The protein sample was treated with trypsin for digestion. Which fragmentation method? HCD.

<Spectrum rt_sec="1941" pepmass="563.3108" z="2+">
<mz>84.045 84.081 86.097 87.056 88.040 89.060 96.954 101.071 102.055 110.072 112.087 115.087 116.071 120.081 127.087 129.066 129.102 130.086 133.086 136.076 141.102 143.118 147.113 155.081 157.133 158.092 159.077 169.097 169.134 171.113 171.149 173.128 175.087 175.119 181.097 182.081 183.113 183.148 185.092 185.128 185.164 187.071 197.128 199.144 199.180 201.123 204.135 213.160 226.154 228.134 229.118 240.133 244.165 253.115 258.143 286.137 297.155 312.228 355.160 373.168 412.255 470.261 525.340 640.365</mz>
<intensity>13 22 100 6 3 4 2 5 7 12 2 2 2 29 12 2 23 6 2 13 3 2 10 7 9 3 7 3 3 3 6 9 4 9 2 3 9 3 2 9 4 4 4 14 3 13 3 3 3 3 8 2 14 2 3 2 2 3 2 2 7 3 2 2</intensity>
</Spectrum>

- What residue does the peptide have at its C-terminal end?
  Residue: lysine (K).

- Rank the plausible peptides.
  LDGSIDLPAPK
Probability correct: 0.99

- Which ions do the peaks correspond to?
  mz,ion
86.10,immonium L/I
129.10,y1-H2O
84.08,immonium K-NH3
244.17,y2
201.12,a2
147.11,y1
229.12,b2
412.26,y4
130.09,y1-NH3
88.04,immonium D
258.14,a3
226.15,y2-H2O
373.17,b4
525.34,y5
286.14,b3
640.37,y6
355.16,b4-H2O

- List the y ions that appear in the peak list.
  y1, y2, y4, y5 and y6.

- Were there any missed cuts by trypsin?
  It has none.